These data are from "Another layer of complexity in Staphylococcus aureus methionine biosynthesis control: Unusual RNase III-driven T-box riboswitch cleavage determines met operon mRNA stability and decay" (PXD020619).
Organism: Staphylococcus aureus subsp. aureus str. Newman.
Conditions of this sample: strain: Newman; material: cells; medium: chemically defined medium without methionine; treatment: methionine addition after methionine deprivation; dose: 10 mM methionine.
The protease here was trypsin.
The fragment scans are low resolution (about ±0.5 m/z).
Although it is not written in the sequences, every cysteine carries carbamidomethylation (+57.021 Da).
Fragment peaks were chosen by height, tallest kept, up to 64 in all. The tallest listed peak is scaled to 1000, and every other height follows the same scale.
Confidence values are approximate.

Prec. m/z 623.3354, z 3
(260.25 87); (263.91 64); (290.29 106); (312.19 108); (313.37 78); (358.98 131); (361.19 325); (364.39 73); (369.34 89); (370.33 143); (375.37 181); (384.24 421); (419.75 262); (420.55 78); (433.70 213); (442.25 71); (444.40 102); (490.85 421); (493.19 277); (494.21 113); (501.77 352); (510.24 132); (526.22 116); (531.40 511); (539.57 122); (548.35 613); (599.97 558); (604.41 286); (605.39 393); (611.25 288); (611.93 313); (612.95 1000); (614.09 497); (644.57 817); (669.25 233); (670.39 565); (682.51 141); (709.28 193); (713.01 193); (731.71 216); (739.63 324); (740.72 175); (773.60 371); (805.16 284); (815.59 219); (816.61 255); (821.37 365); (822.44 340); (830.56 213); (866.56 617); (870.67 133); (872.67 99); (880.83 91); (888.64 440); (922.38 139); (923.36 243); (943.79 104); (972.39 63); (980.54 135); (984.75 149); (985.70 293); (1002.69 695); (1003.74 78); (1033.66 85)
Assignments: no ion series assigned
Candidate sequences: none found
Measured neutral mass: 1866.984 Da